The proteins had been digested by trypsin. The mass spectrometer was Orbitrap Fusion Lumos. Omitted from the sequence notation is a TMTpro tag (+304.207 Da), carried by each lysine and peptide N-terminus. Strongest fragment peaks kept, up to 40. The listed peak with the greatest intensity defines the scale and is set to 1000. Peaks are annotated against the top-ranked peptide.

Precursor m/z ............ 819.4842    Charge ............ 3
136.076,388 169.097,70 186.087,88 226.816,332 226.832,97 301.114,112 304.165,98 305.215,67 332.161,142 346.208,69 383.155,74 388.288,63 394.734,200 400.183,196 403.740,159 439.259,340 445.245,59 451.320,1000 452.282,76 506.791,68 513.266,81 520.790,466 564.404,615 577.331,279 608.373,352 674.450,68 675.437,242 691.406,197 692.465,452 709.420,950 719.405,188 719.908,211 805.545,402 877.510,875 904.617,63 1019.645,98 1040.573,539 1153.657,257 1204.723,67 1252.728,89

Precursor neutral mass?
2455.431 Da, obtained as 3 × (m/z − 1.00728).

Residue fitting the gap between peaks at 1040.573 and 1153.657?
With a residue mass of 113.084, leucine or isoleucine (L/I) matches the gap of 113.084.

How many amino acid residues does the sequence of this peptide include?
A total of 17 residues.

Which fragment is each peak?
451.320,y1 +K
564.404,y2 +I
692.465,y3 +Q
805.545,y4 +I
904.617,y5 +V
1019.645,y6 +D
1204.723,y8 +NA
452.282,b1 +F
608.373,b3 +GV
709.420,b4 +T
877.510,b6 +PA
1040.573,b7 +Y
1153.657,b8 +L
1252.728,b9 +V
674.450,y3-H2O
675.437,y3-NH3
691.406,b4-H2O
169.097,int. PA
186.087,int. NA
301.114,int. NAD
332.161,int. PAY
400.183,int. VNAD
445.245,int. PAYL
136.076,immonium Y
305.215,whole tag

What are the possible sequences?
FGVTPAYLVNADVIQIK, near certain

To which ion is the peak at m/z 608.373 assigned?
The peak at m/z 608.373 belongs to b3, i.e. the first 3 residues (FGV), charge 1+.

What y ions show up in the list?
y1, y2, y3, y4, y5, y6 and y8.

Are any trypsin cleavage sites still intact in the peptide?
No missed sites.